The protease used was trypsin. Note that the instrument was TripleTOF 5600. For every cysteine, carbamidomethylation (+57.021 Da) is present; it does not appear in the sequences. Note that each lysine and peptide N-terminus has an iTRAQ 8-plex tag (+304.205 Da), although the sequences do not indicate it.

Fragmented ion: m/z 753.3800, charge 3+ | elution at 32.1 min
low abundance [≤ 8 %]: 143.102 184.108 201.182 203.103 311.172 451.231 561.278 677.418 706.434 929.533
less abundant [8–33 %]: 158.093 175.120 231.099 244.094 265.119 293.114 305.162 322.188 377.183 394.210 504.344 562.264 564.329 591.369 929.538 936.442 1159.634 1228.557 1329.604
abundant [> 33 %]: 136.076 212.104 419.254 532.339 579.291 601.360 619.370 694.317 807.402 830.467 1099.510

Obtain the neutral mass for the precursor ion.
2257.118 Da. Working: subtract the proton mass 1.00728 from the m/z, then multiply by 3.

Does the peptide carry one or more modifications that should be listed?
None.

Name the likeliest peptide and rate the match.
NLSPNVTEYEIDQEFR
Confidence in the match: 0.99

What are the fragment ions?
136.076 Y immonium; 158.093 y1-NH3; 175.120 y1; 184.108 internal-PN-CO; 203.103 internal-TE-CO; 212.104 internal-PN; 231.099 internal-TE; 244.094 internal-DQ; 265.119 internal-EY-CO; 293.114 internal-EY; 305.162 y2-NH3; 311.172 internal-PNV; 322.188 y2; 419.254 b1; 451.231 y3; 504.344 a2; 532.339 b2; 561.278 y4-H2O; 562.264 y4-NH3; 579.291 y4; 601.360 b3-H2O; 619.370 b3; 694.317 y5; 807.402 y6; 830.467 b5; 929.538 b6; 936.442 y7; 1099.510 y8; 1159.634 b8; 1228.557 y9; 1329.604 y10